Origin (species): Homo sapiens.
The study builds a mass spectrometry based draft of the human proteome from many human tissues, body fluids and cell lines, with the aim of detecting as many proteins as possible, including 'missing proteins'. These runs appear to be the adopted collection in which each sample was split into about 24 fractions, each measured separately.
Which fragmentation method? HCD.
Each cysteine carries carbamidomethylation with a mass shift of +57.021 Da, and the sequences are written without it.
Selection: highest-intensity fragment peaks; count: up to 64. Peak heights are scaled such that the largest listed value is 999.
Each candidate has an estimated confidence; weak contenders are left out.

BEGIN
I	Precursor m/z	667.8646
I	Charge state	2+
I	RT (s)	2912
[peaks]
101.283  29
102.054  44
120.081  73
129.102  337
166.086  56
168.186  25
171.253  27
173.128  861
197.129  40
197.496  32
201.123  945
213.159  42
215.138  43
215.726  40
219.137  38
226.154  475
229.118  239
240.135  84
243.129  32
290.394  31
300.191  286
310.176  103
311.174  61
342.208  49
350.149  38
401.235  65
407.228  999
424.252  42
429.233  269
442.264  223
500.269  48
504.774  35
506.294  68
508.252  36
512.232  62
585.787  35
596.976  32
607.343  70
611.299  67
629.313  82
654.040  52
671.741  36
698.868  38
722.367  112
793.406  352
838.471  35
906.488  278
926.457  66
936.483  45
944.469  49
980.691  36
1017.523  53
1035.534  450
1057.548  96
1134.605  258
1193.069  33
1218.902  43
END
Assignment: SLVEIADTVPKY
ID confidence: 0.99
Alternatives: none close
Modifications: none | Chemical formula: C61H99N13O20 | Calculated monoisotopic mass: 1333.7129 Da | Precursor neutral mass: 1333.715 Da | Stretches of unproven order: S1-L2, K11-Y12
Labelled peaks: 407.228 y3 | 201.123 b2 | 173.128 a2 | 226.154 internal PK | 1035.534 y9 | 793.406 y7 | 300.191 b3 | 906.488 y8 | 429.233 b4 | 1134.605 y10 | 229.118 internal VE | 722.367 y6 | 310.176 y2 | 607.343 y5 | 506.294 y4 | 401.235 a4 | 1017.523 y9-H2O | 102.054 Imm-E | 213.159 internal LV | 197.129 internal VP